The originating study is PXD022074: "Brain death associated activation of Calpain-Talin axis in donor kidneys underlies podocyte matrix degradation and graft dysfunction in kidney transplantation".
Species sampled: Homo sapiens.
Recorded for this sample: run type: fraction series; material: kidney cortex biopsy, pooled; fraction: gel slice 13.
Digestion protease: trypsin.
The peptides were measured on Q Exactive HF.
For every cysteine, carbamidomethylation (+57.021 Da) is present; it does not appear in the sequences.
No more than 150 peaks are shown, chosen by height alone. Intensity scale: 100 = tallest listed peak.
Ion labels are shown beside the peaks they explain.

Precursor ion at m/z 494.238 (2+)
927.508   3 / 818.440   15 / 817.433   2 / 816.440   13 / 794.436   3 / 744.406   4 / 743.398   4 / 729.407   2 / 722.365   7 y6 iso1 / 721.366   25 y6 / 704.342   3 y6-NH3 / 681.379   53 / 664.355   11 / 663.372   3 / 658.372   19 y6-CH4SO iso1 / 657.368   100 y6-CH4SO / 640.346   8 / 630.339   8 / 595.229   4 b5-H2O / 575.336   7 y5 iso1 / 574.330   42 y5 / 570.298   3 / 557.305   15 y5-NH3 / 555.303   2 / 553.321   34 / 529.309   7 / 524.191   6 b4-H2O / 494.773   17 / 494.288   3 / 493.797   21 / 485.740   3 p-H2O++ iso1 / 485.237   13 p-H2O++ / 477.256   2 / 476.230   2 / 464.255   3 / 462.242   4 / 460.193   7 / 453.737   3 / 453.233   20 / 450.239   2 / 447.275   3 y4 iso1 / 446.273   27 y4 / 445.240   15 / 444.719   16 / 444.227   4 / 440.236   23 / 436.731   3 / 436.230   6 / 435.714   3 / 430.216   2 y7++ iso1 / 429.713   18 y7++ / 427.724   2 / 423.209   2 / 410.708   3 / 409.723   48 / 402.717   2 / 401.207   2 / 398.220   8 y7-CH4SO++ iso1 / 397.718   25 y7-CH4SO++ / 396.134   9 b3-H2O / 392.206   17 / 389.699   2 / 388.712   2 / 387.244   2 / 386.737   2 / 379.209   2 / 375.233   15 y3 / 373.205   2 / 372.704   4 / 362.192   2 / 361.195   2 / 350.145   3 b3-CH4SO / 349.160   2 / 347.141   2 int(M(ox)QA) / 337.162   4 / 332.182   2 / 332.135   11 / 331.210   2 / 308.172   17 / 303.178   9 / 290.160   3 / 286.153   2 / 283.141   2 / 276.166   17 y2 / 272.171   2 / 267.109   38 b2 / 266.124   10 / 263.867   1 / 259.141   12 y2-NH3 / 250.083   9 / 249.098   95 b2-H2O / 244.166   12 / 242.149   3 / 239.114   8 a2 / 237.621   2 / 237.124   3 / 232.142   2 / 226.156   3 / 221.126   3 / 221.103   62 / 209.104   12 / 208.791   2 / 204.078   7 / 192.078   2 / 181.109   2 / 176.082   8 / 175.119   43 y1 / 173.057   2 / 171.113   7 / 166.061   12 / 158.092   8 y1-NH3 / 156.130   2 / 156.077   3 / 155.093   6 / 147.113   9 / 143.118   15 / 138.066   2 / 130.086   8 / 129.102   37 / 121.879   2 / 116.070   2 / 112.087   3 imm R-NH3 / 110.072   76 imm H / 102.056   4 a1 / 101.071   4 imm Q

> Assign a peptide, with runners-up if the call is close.
EHM(ox)QAVTR
Confidence in the match: confident, 99%
Probable co-eluting peptide: VAHQLHQR (2+, m/z 494.78): b2 (171.113); y2 (303.178); b3 (308.172); b4 (436.230); y3 (440.236); y4 (553.321); y5 (681.379); y6 (818.440)